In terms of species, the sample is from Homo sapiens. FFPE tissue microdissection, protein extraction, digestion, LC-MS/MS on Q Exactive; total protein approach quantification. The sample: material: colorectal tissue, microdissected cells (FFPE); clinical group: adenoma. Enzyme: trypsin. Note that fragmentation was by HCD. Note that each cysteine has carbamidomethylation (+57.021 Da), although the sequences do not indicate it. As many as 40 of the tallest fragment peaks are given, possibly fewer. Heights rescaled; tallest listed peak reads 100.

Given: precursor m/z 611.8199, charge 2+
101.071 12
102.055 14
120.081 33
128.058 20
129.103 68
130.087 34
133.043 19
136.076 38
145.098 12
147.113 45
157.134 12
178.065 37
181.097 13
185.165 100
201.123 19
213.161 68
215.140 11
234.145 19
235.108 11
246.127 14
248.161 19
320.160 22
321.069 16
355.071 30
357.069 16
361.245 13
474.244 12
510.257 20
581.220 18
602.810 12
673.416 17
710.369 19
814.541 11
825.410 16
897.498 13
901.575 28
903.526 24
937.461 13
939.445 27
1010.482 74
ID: VLANN[Deamidated]SLSFEK - fairly confident, 95%; else VLAN[Deamidated]NSLSFEK - doubtful, 5%
The fragments leave the site open.
Mods: deamidation on N5
Calculated mass: 1221.6241 Da
Intensity explained: 53%
Backbone bonds with an ion: 5 of 10
Source protein: Signal recognition particle subunit SRP72 (SRP72, O76094)
Position in protein: 74-84
Species: Homo sapiens
Order not shown by the fragments: V1-L2, N4-N5, S6-L7, S8-E10
Annotation, taking the likeliest candidate: {"y1": 147.113, "y4": 510.257, "y6": 710.369, "y8": 939.445, "y9": 1010.482, "b2": 213.161, "y1-18": 129.103, "y1-17": 130.087, "a2": 185.165, "prec-18^2+": 602.810, "SL internal": 201.123, "SF internal": 235.108, "immonium E": 102.055, "immonium F": 120.081}